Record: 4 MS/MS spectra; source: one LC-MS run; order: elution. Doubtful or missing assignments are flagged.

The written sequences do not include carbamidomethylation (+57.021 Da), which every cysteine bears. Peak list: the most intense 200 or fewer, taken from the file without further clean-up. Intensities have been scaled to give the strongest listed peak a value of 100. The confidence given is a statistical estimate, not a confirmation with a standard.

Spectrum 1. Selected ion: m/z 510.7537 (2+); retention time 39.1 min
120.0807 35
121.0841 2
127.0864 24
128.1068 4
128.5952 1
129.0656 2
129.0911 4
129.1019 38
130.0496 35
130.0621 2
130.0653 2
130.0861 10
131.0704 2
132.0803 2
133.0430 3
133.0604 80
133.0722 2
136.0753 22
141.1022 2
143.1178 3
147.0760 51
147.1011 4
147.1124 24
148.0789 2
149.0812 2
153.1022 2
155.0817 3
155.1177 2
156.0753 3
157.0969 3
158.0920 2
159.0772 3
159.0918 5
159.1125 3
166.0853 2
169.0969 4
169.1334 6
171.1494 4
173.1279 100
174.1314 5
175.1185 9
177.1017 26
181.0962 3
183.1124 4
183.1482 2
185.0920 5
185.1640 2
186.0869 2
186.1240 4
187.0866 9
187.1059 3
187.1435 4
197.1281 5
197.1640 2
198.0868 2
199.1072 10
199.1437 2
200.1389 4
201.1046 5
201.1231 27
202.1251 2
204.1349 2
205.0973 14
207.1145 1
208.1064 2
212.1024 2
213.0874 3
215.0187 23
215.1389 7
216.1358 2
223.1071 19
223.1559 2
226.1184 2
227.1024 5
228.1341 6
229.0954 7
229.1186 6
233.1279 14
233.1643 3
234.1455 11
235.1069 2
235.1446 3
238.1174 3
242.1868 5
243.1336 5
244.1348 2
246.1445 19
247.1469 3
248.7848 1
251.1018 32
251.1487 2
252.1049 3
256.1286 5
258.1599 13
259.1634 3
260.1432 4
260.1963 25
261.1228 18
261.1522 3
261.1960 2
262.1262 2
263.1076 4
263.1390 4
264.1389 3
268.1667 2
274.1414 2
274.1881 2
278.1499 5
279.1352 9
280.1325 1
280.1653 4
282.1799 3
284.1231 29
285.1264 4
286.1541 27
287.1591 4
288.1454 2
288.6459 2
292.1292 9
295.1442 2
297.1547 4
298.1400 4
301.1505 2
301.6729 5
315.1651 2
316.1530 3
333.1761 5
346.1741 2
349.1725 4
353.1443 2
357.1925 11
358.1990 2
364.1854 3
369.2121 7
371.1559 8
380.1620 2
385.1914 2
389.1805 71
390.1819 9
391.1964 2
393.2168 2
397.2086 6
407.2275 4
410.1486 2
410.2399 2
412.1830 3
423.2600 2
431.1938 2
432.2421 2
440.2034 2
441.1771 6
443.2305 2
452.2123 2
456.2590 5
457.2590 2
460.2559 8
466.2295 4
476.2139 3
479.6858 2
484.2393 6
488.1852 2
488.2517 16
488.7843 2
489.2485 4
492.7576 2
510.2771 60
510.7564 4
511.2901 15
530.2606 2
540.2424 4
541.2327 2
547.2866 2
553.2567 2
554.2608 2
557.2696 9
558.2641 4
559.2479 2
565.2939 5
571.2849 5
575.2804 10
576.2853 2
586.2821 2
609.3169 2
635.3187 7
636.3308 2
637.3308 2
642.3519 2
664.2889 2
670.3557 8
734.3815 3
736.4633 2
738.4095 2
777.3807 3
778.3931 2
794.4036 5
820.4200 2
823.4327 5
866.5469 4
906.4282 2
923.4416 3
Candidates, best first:
1. PEGQFIDSK (moderate, 80%)
Peak assignments: 120.0807 is immonium F | 121.0841 is immonium F isotope | 129.1019 is y1-H2O | 130.0861 is y1-NH3 | 147.1124 is y1 | 199.1072 is a2 | 216.1358 is y2-H2O | 227.1024 is b2 | 234.1455 is y2 | 256.1286 is a3 | 284.1231 is b3 | 285.1264 is b3 isotope | 349.1725 is y3 | 412.1830 is b4 | 510.7564 is precursor++ | 541.2327 is b5-H2O | 559.2479 is b5 | 609.3169 is y5 | 777.3807 is y7-NH3 | 794.4036 is y7 | 906.4282 is y8-NH3 | 923.4416 is y8

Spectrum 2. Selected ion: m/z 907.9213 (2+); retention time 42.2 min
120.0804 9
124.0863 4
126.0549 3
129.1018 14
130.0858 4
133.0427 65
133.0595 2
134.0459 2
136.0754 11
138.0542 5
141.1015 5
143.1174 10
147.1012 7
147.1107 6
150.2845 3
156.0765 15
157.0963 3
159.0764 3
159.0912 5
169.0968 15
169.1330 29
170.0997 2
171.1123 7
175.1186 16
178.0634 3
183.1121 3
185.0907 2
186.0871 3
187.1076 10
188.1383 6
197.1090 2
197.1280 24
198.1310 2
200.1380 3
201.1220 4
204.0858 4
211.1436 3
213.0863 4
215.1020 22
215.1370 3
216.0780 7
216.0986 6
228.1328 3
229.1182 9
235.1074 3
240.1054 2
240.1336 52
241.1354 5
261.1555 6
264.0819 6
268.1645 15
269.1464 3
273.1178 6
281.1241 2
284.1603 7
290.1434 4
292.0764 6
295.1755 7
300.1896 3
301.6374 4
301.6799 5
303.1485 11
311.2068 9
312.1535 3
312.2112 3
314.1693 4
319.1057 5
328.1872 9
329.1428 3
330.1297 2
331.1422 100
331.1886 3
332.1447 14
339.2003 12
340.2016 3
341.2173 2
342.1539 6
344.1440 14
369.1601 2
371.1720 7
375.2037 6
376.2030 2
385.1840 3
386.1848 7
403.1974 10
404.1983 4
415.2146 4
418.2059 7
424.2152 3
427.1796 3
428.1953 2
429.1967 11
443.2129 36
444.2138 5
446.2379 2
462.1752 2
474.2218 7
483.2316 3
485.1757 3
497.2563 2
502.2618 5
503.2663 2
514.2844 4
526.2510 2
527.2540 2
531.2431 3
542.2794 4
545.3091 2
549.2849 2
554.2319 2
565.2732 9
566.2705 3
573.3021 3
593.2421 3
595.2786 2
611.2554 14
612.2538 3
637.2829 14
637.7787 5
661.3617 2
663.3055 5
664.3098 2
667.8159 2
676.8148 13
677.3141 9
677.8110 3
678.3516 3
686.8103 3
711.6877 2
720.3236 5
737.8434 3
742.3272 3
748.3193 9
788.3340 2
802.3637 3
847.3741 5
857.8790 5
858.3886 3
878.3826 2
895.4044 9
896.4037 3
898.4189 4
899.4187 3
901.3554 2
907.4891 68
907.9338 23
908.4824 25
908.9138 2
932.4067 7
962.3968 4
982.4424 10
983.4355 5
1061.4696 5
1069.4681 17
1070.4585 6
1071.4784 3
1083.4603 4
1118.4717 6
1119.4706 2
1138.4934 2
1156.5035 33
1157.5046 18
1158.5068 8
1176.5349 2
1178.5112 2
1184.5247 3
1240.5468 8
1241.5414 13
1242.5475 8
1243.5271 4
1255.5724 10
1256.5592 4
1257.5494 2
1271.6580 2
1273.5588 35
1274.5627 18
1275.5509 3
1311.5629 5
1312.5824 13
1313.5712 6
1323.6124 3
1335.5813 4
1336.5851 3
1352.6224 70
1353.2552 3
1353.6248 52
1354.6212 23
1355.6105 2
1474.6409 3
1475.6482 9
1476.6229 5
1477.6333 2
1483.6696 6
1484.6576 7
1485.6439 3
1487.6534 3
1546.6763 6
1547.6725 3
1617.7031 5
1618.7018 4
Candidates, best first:
1. VDIDVPDVDVHGPDWH (very high, 99%)
Peak assignments: 156.0765 is y1 | 159.0912 is immonium W | 187.1076 is a2 | 215.1020 is b2 | 300.1896 is a3 | 328.1872 is b3 | 342.1539 is y2 | 415.2146 is a4 | 443.2129 is b4 | 444.2138 is b4 isotope | 514.2844 is a5 | 531.2431 is y9++ | 542.2794 is b5 | 554.2319 is y4 | 593.2421 is y5-H2O | 611.2554 is y5 | 612.2538 is y5 isotope | 637.2829 is y11++ | 637.7787 is y11++ isotope | 686.8103 is y12++ | 748.3193 is y6 | 847.3741 is y7 | 962.3968 is y8 | 1061.4696 is y9 | 1273.5588 is y11 | 1274.5627 is y11 isotope | 1487.6534 is y13

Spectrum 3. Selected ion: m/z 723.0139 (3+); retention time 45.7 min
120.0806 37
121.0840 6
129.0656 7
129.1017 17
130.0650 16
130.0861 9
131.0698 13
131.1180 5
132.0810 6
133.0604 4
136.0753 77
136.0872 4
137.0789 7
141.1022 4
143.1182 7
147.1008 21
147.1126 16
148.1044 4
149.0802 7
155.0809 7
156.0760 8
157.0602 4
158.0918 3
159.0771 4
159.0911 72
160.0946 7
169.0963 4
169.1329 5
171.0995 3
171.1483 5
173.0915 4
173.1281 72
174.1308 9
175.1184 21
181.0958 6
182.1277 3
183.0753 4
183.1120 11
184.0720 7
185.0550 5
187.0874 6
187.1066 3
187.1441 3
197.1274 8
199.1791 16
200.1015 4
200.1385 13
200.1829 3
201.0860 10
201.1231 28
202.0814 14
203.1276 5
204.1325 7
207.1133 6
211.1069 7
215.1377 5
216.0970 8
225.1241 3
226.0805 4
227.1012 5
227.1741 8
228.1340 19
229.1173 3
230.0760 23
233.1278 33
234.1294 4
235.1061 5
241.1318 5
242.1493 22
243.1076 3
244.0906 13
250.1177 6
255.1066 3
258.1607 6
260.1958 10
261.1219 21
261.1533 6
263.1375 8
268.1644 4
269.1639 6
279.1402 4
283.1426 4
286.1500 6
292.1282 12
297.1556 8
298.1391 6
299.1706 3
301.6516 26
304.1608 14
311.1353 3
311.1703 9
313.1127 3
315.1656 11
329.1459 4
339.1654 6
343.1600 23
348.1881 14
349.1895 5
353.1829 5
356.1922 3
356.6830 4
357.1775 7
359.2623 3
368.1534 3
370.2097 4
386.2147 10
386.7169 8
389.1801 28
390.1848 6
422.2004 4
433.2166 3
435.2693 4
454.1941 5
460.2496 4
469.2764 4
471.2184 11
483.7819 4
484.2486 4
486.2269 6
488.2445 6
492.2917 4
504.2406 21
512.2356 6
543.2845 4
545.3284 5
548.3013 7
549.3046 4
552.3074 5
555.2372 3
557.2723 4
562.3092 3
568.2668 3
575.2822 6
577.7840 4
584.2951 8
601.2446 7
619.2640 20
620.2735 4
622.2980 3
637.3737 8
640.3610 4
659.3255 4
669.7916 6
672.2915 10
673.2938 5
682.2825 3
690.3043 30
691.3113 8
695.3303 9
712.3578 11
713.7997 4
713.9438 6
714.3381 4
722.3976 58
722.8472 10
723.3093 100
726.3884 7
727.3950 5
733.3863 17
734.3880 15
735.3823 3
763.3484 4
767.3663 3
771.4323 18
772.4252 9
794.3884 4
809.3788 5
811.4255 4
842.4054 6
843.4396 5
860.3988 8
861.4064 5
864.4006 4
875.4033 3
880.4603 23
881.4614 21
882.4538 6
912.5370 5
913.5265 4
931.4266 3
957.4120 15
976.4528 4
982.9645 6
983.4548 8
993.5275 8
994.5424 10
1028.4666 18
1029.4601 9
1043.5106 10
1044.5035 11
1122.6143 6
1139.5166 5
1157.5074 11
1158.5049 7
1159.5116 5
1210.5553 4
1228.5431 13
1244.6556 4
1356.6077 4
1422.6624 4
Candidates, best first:
1. NDLQLQVQAEAD[-18.0106]GLADAEER (high, 85%)
Peak assignments: 158.0918 is y1-NH3 | 175.1184 is y1 | 202.0814 is a2 | 226.0805 is AD[-18.0106]G internal | 230.0760 is b2 | 242.1493 is GLA internal | 286.1500 is y2-H2O | 299.1706 is VQA internal | 304.1608 is y2 | 311.1353 is QAE-H2O internal | 315.1656 is a3 | 329.1459 is QAE internal | 339.1654 is AD[-18.0106]GL internal | 343.1600 is b3 | 356.1922 is QVQ internal | 357.1775 is DLQ internal | 370.2097 is QLQ internal | 422.2004 is y8-NH3++ | 454.1941 is b4-NH3 | 469.2764 is QLQV internal | 471.2184 is b4 | 486.2269 is y4-H2O | 504.2406 is y4 | 584.2951 is b5 | 619.2640 is y5 | 669.7916 is y13-H2O++ | 672.2915 is y6-H2O | 673.2938 is y6-H2O isotope | 690.3043 is y6 | 691.3113 is y6 isotope | 695.3303 is b6-NH3 | 712.3578 is b6 | 811.4255 is b7 | 842.4054 is y8-H2O | 860.3988 is y8 | 861.4064 is y8 isotope | 957.4120 is y9 | 1028.4666 is y10 | 1157.5074 is y11 | 1158.5049 is y11 isotope | 1159.5116 is y11 2nd isotope | 1228.5431 is y12 | 1356.6077 is y13

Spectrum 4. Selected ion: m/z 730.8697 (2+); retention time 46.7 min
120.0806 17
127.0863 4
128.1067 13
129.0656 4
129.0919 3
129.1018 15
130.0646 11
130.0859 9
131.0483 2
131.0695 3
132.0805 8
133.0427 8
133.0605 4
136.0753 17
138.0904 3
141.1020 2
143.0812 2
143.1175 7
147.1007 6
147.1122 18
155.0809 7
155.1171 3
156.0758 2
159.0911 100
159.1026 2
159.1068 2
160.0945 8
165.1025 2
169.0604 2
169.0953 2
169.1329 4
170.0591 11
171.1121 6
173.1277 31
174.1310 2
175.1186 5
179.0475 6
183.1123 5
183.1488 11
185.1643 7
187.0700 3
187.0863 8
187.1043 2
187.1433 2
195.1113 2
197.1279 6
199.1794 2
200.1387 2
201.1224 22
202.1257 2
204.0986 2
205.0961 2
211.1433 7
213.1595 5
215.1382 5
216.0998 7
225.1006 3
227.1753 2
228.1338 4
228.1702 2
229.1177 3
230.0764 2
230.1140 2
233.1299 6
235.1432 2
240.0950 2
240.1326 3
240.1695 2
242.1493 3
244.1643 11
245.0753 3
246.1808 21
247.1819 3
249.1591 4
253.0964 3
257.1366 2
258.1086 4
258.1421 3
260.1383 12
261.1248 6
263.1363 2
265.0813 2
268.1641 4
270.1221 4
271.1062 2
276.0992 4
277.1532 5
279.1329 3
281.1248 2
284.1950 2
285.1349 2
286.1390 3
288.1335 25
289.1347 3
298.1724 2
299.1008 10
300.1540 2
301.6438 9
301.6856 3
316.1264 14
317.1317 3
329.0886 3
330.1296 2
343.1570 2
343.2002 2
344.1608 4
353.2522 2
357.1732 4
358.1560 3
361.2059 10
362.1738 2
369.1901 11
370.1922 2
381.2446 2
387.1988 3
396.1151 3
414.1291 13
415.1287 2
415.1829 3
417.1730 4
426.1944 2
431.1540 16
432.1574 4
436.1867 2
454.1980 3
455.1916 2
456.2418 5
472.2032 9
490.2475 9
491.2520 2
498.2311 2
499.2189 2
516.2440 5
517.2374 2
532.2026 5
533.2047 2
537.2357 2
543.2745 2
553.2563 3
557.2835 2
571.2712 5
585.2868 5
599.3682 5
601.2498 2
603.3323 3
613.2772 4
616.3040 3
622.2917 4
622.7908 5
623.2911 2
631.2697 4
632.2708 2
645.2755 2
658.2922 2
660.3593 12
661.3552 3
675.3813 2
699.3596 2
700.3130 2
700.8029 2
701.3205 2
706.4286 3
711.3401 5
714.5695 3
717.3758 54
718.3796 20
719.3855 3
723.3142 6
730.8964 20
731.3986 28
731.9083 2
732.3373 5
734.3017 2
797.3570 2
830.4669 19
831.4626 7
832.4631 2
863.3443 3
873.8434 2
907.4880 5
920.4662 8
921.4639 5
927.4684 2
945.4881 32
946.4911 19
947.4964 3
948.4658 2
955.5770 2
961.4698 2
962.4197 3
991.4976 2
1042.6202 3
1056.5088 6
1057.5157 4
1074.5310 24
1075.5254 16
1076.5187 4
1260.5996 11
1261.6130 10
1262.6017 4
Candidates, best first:
1. VTWEDIGGLEDVK (very high, 99%)
Peak assignments: 129.1018 is y1-H2O | 130.0859 is y1-NH3 | 143.1175 is IG-CO internal | 147.1122 is y1 | 159.0911 is immonium W | 160.0945 is immonium W isotope | 171.1121 is IG internal | 173.1277 is a2 | 174.1310 is a2 isotope | 183.1123 is b2-H2O | 201.1224 is b2 | 202.1257 is b2 isotope | 228.1338 is IGG internal | 228.1702 is y2-H2O | 229.1177 is DI internal | 245.0753 is ED internal | 246.1808 is y2 | 247.1819 is y2 isotope | 260.1383 is TW-CO internal | 270.1221 is TW-H2O internal | 286.1390 is DIG internal | 288.1335 is TW internal | 289.1347 is TW internal isotope | 300.1540 is GLE internal | 316.1264 is WE internal | 317.1317 is WE internal isotope | 343.1570 is DIGG internal | 343.2002 is y3-H2O | 357.1732 is GGLE internal | 361.2059 is y3 | 369.1901 is b3-H2O | 370.1922 is b3-H2O isotope | 387.1988 is b3 | 415.1829 is EDIG internal | 417.1730 is TWE internal | 431.1540 is WED internal | 432.1574 is WED internal isotope | 490.2475 is y4 | 491.2520 is y4 isotope | 498.2311 is b4-H2O | 516.2440 is b4 | 532.2026 is TWED internal | 533.2047 is TWED internal isotope | 603.3323 is y5 | 622.2917 is y11-NH3++ | 622.7908 is y11-NH3++ isotope | 623.2911 is y11-NH3++ 2nd isotope | 631.2697 is b5 | 632.2708 is b5 isotope | 660.3593 is y6 | 699.3596 is y7-H2O | 717.3758 is y7 | 718.3796 is y7 isotope | 719.3855 is y7 2nd isotope | 830.4669 is y8 | 831.4626 is y8 isotope | 832.4631 is y8 2nd isotope | 927.4684 is y9-H2O | 945.4881 is y9 | 946.4911 is y9 isotope | 947.4964 is y9 2nd isotope | 1056.5088 is y10-H2O | 1057.5157 is y10-H2O isotope | 1074.5310 is y10 | 1075.5254 is y10 isotope | 1260.5996 is y11 | 1261.6130 is y11 isotope

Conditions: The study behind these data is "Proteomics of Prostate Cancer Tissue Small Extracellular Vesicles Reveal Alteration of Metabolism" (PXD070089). Sample source (organism): Mus musculus. The study compares the proteome of small extracellular vesicles isolated from orthotopic prostate tumours in nude mice with those from normal prostate tissue, to find metabolic changes linked to prostate cancer. Tumours came from implanted luciferase-labelled prostate cancer cells, and tissues were harvested after four weeks. sEVs isolated by ultracentrifugation with an iodixanol cushion; urea lysis, reduction and alkylation, acetone precipitation, trypsin digestion, C18 desalting; label-free LC-MS/MS on a Q Exactive HF. Digestion: trypsin. The fragmentation method was HCD, and the measurements were made on Q Exactive HF.